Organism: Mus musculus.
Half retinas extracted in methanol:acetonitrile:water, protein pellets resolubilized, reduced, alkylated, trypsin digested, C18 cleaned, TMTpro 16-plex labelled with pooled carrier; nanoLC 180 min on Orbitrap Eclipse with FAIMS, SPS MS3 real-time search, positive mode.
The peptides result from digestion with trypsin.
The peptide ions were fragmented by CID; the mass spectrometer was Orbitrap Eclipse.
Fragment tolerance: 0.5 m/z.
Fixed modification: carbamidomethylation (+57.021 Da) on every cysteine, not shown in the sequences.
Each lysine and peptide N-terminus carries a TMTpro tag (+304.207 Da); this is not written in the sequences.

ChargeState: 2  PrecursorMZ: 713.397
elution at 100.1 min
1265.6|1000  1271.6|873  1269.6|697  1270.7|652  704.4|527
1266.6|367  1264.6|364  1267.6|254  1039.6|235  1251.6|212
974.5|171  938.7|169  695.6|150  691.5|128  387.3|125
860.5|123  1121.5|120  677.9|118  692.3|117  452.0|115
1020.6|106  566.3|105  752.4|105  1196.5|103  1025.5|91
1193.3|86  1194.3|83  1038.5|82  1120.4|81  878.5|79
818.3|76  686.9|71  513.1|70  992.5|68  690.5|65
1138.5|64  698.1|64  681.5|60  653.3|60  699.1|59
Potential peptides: {"TCSVWSLLR": "99%"}
Elemental formula: C57[13C]7H105N15[15N]2O17S
Calculated monoisotopic mass: 1424.7771 Da
Share of listed intensity explained: 19%
Bond coverage: 7 of 8
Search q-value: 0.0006
Species: Mus musculus
Residues the ladder does not order: W5-S6
Fragment matches:
387.3,y(6)++
566.3,b(2)
653.3,b(3)
704.4,precursor-H2O++
752.4,b(4)
860.5,y(7)
1020.6,y(8)
1025.5,b(6)
1138.5,b(7)
1251.6,b(8)